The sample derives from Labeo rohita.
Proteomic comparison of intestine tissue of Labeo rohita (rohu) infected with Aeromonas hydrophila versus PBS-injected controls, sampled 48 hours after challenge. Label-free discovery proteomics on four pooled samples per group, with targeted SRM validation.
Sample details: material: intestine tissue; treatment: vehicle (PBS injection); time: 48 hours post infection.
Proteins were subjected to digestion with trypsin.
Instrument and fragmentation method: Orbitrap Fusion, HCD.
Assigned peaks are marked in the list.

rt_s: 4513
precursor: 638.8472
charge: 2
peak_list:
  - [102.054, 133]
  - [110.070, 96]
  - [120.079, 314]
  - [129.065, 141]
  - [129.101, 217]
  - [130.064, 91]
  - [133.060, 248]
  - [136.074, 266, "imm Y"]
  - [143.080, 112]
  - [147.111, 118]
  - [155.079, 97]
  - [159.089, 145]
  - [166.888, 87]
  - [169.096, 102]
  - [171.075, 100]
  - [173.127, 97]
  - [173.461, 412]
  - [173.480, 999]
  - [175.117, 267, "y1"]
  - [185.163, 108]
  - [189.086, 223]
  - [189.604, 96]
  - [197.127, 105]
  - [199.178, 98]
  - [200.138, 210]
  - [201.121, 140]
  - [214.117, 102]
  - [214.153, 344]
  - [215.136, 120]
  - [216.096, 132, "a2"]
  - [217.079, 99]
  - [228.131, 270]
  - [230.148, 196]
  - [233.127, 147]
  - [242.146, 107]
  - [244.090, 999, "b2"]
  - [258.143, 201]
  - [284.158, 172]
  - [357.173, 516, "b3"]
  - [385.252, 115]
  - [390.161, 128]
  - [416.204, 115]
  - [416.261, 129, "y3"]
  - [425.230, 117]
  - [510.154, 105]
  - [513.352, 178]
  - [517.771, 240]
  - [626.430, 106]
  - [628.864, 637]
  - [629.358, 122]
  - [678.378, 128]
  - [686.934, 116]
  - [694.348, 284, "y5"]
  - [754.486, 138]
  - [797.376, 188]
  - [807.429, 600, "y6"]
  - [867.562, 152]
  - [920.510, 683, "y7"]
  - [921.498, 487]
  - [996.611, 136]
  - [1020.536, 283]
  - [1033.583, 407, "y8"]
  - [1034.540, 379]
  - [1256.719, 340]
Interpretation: DQIILYDLQR - almost certain
Mods: none | Calculated monoisotopic mass: 1275.6823 Da | Error: -1.9 ppm | Cleavages seen: 6 of 9 | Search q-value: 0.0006 | Observed mass: 1275.680 Da
Further peaks fit a co-eluting peptide: STLNLEPYEIQIKPLR (3+, m/z 638.70): b2 189.09, y3 385.25, y5 626.43, y6 754.49, y8 996.61, y10 1256.72